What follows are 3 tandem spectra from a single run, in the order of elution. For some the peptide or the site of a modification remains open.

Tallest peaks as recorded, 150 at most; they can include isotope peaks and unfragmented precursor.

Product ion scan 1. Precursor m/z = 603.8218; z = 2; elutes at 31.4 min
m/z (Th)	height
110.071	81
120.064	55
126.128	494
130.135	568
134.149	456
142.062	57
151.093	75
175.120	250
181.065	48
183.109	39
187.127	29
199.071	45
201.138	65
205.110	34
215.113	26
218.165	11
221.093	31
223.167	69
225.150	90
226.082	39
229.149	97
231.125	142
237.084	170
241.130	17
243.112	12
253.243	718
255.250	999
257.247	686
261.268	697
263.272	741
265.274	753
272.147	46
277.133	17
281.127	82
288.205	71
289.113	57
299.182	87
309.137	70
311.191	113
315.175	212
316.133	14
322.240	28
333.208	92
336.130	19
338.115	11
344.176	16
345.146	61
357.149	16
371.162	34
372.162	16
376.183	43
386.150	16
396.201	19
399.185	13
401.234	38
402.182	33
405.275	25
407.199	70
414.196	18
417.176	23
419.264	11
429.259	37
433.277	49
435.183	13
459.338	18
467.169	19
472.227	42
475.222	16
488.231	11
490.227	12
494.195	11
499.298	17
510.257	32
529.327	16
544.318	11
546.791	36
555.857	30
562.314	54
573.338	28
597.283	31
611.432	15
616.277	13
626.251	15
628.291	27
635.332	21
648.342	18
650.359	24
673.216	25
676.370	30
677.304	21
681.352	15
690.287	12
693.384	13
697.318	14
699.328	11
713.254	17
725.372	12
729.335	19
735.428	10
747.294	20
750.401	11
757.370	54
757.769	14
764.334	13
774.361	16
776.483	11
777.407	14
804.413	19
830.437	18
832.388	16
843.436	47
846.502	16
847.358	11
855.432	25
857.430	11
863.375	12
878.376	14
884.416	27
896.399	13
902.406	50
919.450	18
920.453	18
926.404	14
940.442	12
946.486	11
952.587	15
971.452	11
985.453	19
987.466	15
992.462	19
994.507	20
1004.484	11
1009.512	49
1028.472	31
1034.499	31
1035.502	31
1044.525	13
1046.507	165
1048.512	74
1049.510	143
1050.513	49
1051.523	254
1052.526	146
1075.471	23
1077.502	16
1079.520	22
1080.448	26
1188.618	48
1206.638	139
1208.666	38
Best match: [+304.2071]-QENQDLR (50%)
Assignments:
175.120	y1 +R
288.205	y2 +L
774.361	y6
433.277	b1 +[+304.2071]-Q
562.314	b2 +E
676.370	b3 +N
804.413	b4 +Q
919.450	b5 +D
544.318	b2-H2O
902.406	b5-NH3
405.275	a1
126.128	reporter ion
130.135	reporter ion
134.149	reporter ion
920.453	b5 iso1

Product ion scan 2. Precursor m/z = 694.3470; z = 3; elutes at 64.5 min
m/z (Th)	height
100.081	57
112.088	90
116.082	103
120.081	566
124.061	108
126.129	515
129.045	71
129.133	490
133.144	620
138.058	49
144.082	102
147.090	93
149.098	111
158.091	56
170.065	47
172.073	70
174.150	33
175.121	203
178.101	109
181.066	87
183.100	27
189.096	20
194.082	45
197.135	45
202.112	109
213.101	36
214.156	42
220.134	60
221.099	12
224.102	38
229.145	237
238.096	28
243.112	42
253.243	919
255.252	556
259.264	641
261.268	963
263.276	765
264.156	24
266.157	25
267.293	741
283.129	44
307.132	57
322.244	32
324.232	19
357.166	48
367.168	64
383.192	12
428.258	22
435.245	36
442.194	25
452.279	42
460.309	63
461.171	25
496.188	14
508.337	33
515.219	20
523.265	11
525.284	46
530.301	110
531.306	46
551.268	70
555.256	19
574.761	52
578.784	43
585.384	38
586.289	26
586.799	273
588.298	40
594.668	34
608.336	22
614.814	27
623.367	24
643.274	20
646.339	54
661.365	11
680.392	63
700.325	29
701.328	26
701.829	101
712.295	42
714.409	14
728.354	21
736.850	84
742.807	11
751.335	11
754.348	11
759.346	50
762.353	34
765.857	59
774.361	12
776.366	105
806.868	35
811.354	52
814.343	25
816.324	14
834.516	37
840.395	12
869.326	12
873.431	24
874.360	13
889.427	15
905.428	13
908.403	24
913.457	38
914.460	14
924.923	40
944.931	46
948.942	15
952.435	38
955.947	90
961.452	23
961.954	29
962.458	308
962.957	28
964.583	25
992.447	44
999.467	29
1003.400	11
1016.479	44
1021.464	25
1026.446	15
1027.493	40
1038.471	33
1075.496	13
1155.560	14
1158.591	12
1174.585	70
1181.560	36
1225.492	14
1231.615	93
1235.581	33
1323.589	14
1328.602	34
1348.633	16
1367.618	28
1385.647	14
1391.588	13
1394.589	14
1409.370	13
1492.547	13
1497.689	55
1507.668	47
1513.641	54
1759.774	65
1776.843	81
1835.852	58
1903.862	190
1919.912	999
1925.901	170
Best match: none found

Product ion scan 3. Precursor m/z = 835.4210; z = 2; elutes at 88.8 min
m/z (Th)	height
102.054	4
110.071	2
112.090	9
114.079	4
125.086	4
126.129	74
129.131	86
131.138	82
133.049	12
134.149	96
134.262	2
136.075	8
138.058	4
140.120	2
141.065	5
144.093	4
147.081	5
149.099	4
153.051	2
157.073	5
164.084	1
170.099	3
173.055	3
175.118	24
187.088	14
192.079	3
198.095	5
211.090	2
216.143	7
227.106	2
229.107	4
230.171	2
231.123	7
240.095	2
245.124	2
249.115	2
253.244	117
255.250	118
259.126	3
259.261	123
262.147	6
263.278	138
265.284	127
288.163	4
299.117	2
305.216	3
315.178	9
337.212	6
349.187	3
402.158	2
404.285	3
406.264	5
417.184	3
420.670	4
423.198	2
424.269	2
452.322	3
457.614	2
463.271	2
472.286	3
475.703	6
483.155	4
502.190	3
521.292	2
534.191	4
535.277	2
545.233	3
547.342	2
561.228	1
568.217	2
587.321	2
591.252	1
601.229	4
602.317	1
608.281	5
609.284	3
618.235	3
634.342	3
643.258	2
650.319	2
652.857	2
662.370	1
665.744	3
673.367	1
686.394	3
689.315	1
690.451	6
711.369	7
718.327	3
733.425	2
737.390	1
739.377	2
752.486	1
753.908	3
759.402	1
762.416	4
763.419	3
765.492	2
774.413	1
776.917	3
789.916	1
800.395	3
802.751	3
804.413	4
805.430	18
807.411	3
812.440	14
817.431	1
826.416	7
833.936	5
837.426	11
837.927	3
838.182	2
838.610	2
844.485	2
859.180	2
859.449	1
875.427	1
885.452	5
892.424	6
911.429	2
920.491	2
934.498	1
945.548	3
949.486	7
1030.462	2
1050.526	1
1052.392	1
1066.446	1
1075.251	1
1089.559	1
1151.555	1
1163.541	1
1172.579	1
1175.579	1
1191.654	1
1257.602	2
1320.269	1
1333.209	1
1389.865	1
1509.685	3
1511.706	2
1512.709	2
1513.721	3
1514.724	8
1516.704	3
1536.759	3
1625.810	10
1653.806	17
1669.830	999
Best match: [+304.2071]-TDEIGEIC[+57.0215]VSSR (60%)
Assignments:
175.118	y1 +R
262.147	y2 +S
349.187	y3 +S
608.281	y5 +C[+57.0215]V
406.264	b1 +[+304.2071]-T
521.292	b2 +D
650.319	b3 +E
949.486	b6 +IGE
245.124	y2-NH3
591.252	y5-NH3
826.416	precursor-H2O++
1669.830	precursor
102.054	E immonium
305.216	cleaved tag
126.129	reporter ion
129.131	reporter ion
131.138	reporter ion
134.149	reporter ion
609.284	y5 iso1

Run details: Sample from Cricetulus griseus. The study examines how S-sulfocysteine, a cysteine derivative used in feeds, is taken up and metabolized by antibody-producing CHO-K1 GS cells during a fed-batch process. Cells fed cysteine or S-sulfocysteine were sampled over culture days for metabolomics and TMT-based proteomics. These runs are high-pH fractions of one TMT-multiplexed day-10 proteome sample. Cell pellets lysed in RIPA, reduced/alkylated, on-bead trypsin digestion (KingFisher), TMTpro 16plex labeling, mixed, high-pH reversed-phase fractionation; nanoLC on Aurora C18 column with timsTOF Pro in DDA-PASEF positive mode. Experimental condition: run type: fraction series; strain: CHO-K1 GS; material: cells; extract: tryptic peptides, high pH reversed-phase fraction; fraction: fraction 1. Digestion of the proteins employed trypsin. Instrument of acquisition: timsTOF Pro.